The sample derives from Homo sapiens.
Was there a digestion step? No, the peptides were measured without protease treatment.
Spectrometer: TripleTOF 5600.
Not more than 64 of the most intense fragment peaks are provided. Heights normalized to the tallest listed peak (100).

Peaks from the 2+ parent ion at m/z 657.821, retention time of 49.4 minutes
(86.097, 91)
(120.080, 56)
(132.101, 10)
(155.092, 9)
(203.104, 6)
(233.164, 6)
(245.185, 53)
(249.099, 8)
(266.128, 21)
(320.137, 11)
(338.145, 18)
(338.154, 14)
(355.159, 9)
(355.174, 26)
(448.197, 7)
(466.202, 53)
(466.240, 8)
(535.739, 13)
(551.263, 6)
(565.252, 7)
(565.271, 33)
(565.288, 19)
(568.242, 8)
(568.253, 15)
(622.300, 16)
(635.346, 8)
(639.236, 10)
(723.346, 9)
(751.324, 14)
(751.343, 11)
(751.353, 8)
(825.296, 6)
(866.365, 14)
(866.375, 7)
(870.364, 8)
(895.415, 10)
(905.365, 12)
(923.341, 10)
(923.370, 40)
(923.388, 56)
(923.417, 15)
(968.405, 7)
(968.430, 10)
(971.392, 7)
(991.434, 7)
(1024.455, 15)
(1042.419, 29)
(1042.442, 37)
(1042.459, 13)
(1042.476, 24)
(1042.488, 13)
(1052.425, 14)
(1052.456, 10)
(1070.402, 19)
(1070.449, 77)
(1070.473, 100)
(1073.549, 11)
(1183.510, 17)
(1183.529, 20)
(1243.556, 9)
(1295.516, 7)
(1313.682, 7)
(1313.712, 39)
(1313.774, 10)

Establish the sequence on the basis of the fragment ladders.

The precursor's neutral mass is 1313.627 Da, given m/z 657.821 and charge 2+.

The b series is read from the N-terminus and starts from a proton (1.007):
b 338.145: +337.138 = residues left unassigned
b 466.202: +128.057 = Q
b 565.271: +99.069 = V
b 622.300: +57.029 = G
b 751.343: +129.043 = E
b 866.365: +115.022 = D
b 923.388: +57.023 = G
b 1070.449: +147.061 = F
b 1183.529: +113.080 = L/I
What is left from the last b ion to MH+ less water: 113.10 = L/I

Together the steps give [gap 337.138]QVGEDGFLL, with each open stretch written as its mass. Mass does not tell L from I, so L stands for either.

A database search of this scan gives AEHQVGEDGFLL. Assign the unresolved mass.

- AEH: calculated 337.139, observed 337.138
The whole peptide comes to 1313.625 Da, against 1313.627 measured.

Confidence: very high
Fragment matches: imm. L/I (86.097) | b10 (1070.449) | imm. F (120.080) | b9 (923.388) | b4 (466.202) | y2 (245.185) | b5 (565.271) | b11 (1183.529) | b3 (338.145) | b6 (622.300) | b8 (866.365) | a10 (1042.459) | b10^2 (535.739) | b9-18 (905.365) | b7 (751.343) | b3-18 (320.137) | b10-18 (1052.456) | y1 (132.101) | b4-18 (448.197)